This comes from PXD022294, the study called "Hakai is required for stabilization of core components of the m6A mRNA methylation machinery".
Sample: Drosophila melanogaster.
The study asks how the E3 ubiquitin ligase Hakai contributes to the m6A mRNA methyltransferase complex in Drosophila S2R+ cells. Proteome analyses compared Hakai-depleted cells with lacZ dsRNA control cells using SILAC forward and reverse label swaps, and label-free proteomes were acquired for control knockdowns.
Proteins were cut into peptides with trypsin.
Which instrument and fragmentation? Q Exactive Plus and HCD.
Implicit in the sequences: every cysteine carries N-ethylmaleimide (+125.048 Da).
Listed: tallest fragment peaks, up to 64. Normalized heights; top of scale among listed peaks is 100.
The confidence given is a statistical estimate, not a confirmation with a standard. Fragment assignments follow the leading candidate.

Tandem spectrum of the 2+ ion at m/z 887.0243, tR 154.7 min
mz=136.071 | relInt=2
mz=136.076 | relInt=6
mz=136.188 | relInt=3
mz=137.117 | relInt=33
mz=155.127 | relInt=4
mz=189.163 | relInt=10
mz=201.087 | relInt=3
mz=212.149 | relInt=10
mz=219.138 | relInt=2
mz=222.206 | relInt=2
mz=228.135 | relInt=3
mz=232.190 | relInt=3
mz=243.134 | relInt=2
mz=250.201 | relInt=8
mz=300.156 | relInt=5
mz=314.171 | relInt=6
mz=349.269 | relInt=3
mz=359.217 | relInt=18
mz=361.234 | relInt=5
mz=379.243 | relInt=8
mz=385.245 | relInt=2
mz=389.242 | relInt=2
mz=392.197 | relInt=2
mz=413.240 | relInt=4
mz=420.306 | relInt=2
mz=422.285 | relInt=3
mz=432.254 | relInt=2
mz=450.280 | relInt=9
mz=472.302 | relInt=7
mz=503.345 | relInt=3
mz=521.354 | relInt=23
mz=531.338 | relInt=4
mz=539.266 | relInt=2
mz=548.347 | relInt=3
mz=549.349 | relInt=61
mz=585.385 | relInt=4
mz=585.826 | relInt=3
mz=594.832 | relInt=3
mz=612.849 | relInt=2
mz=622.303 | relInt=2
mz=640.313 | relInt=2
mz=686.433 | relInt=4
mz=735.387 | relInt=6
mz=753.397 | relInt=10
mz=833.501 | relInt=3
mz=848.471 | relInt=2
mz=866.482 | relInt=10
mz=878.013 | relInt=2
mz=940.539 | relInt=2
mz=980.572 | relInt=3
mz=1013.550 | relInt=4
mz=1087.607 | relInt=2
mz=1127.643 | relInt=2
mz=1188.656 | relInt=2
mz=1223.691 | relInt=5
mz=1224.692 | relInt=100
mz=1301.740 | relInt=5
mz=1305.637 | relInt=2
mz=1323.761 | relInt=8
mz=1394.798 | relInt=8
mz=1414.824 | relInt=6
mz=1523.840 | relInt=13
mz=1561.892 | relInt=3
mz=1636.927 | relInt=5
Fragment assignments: 155.13: y1 | 212.15: y2 | 359.22: y3 | 472.30: y4 | 585.39: y5 | 686.43: y6 | 833.50: y7 | 980.57: y8 | 1127.64: y9 | 1224.69: y10 | 612.85: y10²⁺ | 1323.76: y11 | 1394.80: y12 | 1523.84: y13 | 1636.93: y14 | 250.20: b2 | 379.24: b3 | 450.28: b4 | 549.35: b5 | 940.54: b8 | 1087.61: b9 | 1188.66: b10 | 594.83: b10²⁺ | 1301.74: b11 | 1414.82: b12 | 1561.89: b13 | 137.12: y1-H2O | 232.19: b2-H2O | 361.23: b3-H2O | 531.34: b5-H2O | 585.83: b10-H2O²⁺ | 222.21: a2 | 422.29: a4 | 521.35: a5 | 878.01: p-H2O²⁺ | 201.09: int EA | 243.13: int LE | 300.16: int EAV | 314.17: int LEA | 392.20: int PFF | 413.24: int LEAV | 539.27: int PFFF | 640.31: int PFFFT | 753.40: int PFFFTL
Suggested sequence: K[Label:13C(6)15N(2)]LEAVPFFFTLIFGK[Label:13C(6)15N(2)]
Estimated probability: 0.99
Modified residues: a heavy SILAC label on K1 and a heavy SILAC label on K15; Calculated monoisotopic mass: 1772.0248 Da; Error: +5.2 ppm; Backbone bonds with an ion: 14 of 14; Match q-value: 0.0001; Precursor neutral mass: 1772.034 Da; Order not shown by the fragments: none